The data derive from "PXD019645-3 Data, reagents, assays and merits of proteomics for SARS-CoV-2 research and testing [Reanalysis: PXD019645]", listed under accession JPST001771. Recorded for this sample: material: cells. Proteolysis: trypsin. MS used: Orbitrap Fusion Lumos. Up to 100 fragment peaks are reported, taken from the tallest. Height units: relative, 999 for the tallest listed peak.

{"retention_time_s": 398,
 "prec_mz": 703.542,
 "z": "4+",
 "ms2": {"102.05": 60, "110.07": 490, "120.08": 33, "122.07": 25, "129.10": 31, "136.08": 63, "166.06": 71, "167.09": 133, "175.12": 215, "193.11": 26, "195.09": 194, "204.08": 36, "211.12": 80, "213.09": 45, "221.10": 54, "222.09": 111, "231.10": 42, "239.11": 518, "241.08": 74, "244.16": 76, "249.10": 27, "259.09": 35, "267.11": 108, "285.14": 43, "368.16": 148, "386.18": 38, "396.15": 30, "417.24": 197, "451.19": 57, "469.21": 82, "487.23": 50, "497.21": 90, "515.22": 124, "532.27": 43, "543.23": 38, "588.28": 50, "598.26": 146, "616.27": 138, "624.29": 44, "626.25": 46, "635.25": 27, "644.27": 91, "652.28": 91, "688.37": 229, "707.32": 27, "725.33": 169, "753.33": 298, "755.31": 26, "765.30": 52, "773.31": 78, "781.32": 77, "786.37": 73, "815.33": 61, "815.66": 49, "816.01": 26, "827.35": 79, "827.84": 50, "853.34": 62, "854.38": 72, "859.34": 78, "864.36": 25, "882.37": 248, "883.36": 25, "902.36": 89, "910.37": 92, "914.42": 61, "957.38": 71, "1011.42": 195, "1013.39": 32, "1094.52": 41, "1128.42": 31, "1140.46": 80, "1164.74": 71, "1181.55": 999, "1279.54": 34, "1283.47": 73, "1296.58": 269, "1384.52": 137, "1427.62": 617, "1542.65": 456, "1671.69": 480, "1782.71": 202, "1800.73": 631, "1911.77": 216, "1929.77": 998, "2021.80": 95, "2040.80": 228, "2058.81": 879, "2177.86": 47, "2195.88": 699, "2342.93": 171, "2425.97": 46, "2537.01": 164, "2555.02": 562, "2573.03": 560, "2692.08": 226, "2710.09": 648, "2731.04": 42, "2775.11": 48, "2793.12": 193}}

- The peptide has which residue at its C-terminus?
  Arginine [R].

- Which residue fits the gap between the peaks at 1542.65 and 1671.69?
  gap=129.04; residue=glutamate (E); residue mass=129.04

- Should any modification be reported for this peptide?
  No reportable modification.

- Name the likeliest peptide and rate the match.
  THETFHEEEEDMDSYQDRDLER (0.99)

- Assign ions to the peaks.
  175.12 (y1), 417.24 (y3), 532.27 (y4), 688.37 (y5), 1094.52 (y8), 1181.55 (y9), 1296.58 (y10), 1427.62 (y11), 1542.65 (y12), 1671.69 (y13), 1800.73 (y14), 1929.77 (y15), 2058.81 (y16), 2195.88 (y17), 2342.93 (y18), 815.33 (y19^3), 2573.03 (y20), 2710.09 (y21), 239.11 (b2), 368.16 (b3), 616.27 (b5), 753.33 (b6), 882.37 (b7), 1011.42 (b8), 1140.46 (b9), 635.25 (b10^2), 1384.52 (b11), 786.37 (y6-NH3), 914.42 (y7-NH3), 1279.54 (y10-NH3), 827.35 (y13-H2O^2), 827.84 (y13-NH3^2), 1782.71 (y14-H2O), 1911.77 (y15-H2O), 2040.80 (y16-H2O), 2177.86 (y17-H2O), 2425.97 (y19-H2O), 2555.02 (y20-H2O), 2692.08 (y21-H2O), 221.10 (b2-H2O), 451.19 (b4-H2O), 598.26 (b5-H2O), 864.36 (b7-H2O), 497.21 (b8-H2O^2), 626.25 (b10-H2O^2), 211.12 (a2), 588.28 (a5), 725.33 (a6), 854.38 (a7), 213.09 (int. ET-H2O), 231.10 (int. ET), 241.08 (int. EE-H2O), 249.10 (int. HE-H2O), 259.09 (int. EE), 267.11 (int. HE), 285.14 (int. FH), 386.18 (int. TFH), 396.15 (int. HEE), 515.22 (int. HETF), 102.05 (immonium E), 110.07 (immonium H), 120.08 (immonium F), 136.08 (immonium Y)

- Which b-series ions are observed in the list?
  b2, b3, b5, b6, b7, b8, b9, b10 and b11.

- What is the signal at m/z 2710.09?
  The peak at m/z 2710.09 belongs to y21, i.e. the last 21 residues (HETFHEEEEDMDSYQDRDLER), charge 1+.

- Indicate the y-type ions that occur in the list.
  y1, y3, y4, y5, y8, y9, y10, y11, y12, y13, y14, y15, y16, y17, y18, y19, y20 and y21.

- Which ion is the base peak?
  Ion y9 is the peak at m/z 1181.55: the last 9 residues (SYQDRDLER), charge 1+.